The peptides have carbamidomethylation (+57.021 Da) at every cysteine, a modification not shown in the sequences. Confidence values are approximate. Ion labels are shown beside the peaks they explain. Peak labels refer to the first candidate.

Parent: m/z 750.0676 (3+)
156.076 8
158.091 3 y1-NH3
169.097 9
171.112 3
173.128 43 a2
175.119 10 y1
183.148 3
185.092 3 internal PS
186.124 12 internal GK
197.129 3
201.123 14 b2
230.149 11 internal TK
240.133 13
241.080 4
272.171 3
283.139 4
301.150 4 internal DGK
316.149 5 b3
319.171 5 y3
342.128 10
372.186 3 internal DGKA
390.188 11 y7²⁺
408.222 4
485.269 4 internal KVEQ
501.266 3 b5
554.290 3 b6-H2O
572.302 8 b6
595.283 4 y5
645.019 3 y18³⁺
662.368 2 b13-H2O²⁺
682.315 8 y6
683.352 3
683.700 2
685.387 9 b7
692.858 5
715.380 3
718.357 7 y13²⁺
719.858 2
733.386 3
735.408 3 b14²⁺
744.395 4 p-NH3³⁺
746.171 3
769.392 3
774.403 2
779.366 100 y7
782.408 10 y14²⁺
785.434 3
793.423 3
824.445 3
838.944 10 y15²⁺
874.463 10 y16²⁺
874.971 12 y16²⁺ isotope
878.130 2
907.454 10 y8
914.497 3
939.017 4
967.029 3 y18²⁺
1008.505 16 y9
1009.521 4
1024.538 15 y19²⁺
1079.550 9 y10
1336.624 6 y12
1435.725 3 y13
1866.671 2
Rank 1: SLDGKAIKVEQATKPSFESGR
Confidence: almost certain
Modifications: none; Formula: C97H162N28O33; Intensity explained: 77%; Species: Homo sapiens

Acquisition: The sample was prepared from Homo sapiens. Recorded for this sample: clinical group: rheumatoid arthritis; material: CD14+ monocytes; method: LC-MS/MS Q Exactive. Protein cleavage by trypsin. The fragmentation method was HCD.